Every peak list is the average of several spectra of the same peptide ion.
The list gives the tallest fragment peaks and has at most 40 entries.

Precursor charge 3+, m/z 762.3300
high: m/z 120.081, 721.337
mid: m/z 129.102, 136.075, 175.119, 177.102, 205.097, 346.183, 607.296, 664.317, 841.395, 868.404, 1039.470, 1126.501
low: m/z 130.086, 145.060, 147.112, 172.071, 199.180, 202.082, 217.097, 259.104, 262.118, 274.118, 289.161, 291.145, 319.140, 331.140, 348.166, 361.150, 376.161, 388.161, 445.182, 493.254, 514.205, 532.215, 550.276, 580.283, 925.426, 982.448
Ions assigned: 175.119 -> y1 +R | 289.161 -> y3 +GG | 346.183 -> y4 +G | 493.254 -> y5 +F | 550.276 -> y6 +G | 607.296 -> y7 +G | 664.317 -> y8 +G | 721.337 -> y9 +G | 868.404 -> y10 +F | 925.426 -> y11 +G | 982.448 -> y12 +G | 1039.470 -> y13 +G | 1126.501 -> y14 +S | 205.097 -> b2 +GF | 262.118 -> b3 +G | 319.140 -> b4 +G | 376.161 -> b5 +G | 445.182 -> b6-H2O | 532.215 -> b7-H2O | 177.102 -> a2 | 291.145 -> a4 | 348.166 -> a5 | 145.060 -> int GS | 172.071 -> int GGG | 202.082 -> int GGS | 259.104 -> int GGGS | 120.081 -> imm F
Best match: GFGGGSSFGGGSGFSGGGFGGGGFGGGR 0.99
Bonds covered: 17 of 27

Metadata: The specimen is from Homo sapiens. Acquired with HCD fragmentation.